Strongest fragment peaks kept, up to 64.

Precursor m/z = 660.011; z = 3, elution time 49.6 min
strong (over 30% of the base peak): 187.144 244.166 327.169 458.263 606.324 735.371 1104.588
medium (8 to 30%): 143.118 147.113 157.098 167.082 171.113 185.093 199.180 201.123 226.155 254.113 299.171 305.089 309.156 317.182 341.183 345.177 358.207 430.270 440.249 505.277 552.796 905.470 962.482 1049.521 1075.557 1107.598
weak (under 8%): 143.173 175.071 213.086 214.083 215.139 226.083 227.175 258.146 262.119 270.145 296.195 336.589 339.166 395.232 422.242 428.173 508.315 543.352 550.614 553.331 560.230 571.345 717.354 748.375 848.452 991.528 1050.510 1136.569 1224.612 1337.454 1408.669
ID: IGSSLIPSSSSGGIETFNPK
How sure: near certain, 99%
Modified residues: none; Molecular formula: C86H140N22O31; Monoisotopic mass: 1977.0055 Da; Backbone bonds with an ion: 16 of 19; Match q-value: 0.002; Protein's organism: Sordaria macrospora; Peptide ends: one end was not made by the enzyme
Ions assigned: 143.12 is a2 | 147.11 is y1 | 157.10 is internal PS-CO | 167.08 is internal PS-H2O | 171.11 is b2 | 175.07 is internal SS | 185.09 is internal PS | 199.18 is internal LI-CO | 201.12 is internal SL | 226.16 is y2-H2O | 227.18 is internal LI | 244.17 is y2 | 258.15 is b3 | 262.12 is internal FN | 317.18 is a4 | 327.17 is b4-H2O | 341.18 is y3-NH3 | 345.18 is b4 | 358.21 is y3 | 440.25 is b5-H2O | 458.26 is b5 | 505.28 is y4 | 543.35 is a6 | 553.33 is b6-H2O | 571.35 is b6 | 606.32 is y5 | 717.35 is y6-H2O | 735.37 is y6 | 848.45 is y7 | 905.47 is y8 | 962.48 is y9 | 1049.52 is y10 | 1136.57 is y11

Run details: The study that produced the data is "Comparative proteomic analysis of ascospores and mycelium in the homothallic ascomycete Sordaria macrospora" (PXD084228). organism=Sordaria macrospora. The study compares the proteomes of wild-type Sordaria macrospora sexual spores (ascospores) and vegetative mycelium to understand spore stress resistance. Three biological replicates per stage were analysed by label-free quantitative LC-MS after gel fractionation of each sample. Recorded for this sample: genotype: wild type; medium: SWG medium. The enzyme used for digestion was trypsin. Run on Q Exactive HF, fragmented with HCD.